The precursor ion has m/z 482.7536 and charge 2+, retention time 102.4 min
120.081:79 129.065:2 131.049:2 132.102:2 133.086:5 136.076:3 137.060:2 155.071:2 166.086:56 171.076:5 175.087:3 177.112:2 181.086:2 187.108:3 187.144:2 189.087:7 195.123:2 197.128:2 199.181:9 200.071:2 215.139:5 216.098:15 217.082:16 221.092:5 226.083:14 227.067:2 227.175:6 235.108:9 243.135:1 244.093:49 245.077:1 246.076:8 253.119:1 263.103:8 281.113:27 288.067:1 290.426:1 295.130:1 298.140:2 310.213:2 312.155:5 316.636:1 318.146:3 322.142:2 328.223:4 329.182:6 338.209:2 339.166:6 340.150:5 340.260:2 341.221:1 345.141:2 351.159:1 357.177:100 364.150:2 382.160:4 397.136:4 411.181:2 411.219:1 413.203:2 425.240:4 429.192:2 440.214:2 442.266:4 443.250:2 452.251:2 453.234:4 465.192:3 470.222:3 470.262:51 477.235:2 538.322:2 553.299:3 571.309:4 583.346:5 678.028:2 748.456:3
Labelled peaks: {"120.081": "F immonium", "166.086": "y1", "187.144": "IT-28 internal", "189.087": "TD-28 internal", "197.128": "IT-18 internal", "199.181": "II-28 internal", "215.139": "IT internal", "216.098": "a2", "217.082": "TD internal", "226.083": "b2-18", "227.067": "b2-17", "227.175": "II internal", "243.135": "EI internal", "244.093": "b2", "263.103": "y2-18", "281.113": "y2", "310.213": "IIT-18 internal", "328.223": "IIT internal", "329.182": "a3", "339.166": "b3-18", "340.150": "b3-17", "340.260": "III internal", "357.177": "b3", "364.150": "y3-18", "382.160": "y3", "442.266": "a4", "443.250": "IITD internal", "452.251": "b4-18", "453.234": "b4-17", "470.262": "b4", "477.235": "y4-18", "583.346": "b5"}
Match: NEIIITDF
Confidence in the match: almost certain, 99%
Molecular formula: C44H69N9O15 | Calculated monoisotopic mass: 963.4913 Da

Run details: organism=Homo sapiens. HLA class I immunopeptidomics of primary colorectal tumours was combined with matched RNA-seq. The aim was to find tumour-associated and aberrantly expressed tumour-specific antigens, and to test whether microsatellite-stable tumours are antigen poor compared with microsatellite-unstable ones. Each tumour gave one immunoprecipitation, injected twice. Sample details: material: primary tumor tissue (large intestine); clinical group: colorectal adenocarcinoma; extract: HLA class I peptides (W6/32 immunoprecipitation). The peptides were analyzed without enzymatic digestion. The experiment used Orbitrap Ascend as its mass spectrometer.